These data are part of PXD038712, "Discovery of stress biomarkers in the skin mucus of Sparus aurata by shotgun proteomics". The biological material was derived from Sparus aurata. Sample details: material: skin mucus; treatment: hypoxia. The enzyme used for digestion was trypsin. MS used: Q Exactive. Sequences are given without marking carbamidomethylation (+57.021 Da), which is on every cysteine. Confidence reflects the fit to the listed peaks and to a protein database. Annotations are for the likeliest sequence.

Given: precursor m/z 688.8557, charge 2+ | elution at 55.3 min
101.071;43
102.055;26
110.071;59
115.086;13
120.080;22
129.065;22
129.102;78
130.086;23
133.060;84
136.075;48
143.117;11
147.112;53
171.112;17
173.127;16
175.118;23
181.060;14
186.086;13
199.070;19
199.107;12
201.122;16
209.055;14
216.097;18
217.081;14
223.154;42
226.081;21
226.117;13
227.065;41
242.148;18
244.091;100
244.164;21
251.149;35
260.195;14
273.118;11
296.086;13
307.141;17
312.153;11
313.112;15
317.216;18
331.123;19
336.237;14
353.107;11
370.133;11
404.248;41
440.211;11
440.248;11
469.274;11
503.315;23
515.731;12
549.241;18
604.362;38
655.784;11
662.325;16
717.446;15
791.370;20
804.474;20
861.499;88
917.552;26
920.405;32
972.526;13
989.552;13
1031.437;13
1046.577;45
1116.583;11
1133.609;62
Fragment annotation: 101.07 imm(Q), 129.10 y1-H2O, 130.09 y1-NH3, 143.12 internal GL-CO, 147.11 y1, 171.11 internal GL, 173.13 internal SL-CO, 186.09 internal GQ, 201.12 internal SL, 216.10 a2, 226.08 b2-H2O, 227.07 b2-NH3, 244.09 b2, 260.20 y2, 273.12 internal QSG, 313.11 b3-H2O, 317.22 y3, 331.12 b3, 370.13 b4-H2O, 404.25 y4, 503.32 y5, 604.36 y6, 717.45 y7, 804.47 y8, 861.50 y9, 972.53 y10-NH3, 989.55 y10, 1046.58 y11, 1116.58 y12-NH3, 1133.61 y12
Candidates, best first:
* DQSGQGSLTVSGLK: very high, 99%
PTMs: none
Elemental formula: C56H97N17O23
Theoretical neutral mass: 1375.6943 Da
Cleavages seen: 12 of 13
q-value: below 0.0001
Organism: Sparus aurata
Neutral mass: 1375.697 Da